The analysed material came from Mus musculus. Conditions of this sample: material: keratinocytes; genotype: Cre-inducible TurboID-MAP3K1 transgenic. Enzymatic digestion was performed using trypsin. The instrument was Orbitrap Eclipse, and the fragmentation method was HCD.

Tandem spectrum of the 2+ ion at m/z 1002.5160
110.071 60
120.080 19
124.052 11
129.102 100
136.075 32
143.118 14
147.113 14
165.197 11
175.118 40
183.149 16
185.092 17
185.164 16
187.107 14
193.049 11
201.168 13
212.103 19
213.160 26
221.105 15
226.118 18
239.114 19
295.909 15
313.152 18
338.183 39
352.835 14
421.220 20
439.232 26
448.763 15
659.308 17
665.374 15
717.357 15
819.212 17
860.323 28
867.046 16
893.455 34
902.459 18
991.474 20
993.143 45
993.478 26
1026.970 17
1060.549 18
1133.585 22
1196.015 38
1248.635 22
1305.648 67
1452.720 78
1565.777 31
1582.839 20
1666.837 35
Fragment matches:
mz,ion
1452.720,y12
1305.648,y11
110.071,imm H
175.118,y1
338.183,b3
1666.837,y14
893.455,y15-H2O(2+)
1565.777,y13
439.232,b4
1133.585,y9
1248.635,y10
421.220,b4-H2O
120.080,imm F
239.114,internal HT
902.459,y15(2+)
221.105,internal HT-H2O
Best match: SLHTLFGDELC(cam)K(cm)VASLR - 65% / anything else - 35%
Observed mass: 2003.017 Da